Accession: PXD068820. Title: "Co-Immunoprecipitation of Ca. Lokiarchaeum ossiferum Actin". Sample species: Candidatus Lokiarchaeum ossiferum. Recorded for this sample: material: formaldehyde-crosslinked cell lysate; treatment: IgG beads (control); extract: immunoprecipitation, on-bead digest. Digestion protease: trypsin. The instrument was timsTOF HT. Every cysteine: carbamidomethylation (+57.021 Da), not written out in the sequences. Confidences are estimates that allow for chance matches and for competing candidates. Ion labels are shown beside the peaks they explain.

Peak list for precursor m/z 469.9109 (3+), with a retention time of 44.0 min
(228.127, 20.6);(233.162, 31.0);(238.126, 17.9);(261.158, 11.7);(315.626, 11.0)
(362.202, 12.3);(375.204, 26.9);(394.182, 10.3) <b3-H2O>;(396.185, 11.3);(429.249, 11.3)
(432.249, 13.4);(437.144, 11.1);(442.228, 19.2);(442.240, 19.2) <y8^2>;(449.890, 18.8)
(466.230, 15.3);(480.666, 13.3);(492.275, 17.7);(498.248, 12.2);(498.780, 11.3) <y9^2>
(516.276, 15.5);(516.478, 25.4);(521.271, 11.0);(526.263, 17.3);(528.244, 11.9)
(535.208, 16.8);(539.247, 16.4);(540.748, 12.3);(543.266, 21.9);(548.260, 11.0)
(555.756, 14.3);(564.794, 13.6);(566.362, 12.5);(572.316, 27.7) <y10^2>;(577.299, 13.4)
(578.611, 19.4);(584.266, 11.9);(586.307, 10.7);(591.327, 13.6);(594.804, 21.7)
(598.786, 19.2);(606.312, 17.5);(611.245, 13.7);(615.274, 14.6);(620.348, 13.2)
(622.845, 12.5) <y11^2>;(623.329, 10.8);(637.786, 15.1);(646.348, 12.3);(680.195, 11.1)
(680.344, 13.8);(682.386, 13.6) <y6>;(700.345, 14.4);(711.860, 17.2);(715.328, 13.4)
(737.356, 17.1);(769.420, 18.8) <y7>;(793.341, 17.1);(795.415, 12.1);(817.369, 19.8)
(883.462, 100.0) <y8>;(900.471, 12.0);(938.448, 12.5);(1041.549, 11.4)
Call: YTFLNSHDILGK
Confidence: 0.99
Elemental formula: C65H98N16O19; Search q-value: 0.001; From protein: Uncharacterized protein (NEF87_001128, A0ABY6HMV5); Location: 317-328; Organism: Candidatus Lokiarchaeum; Measured neutral mass: 1406.711 Da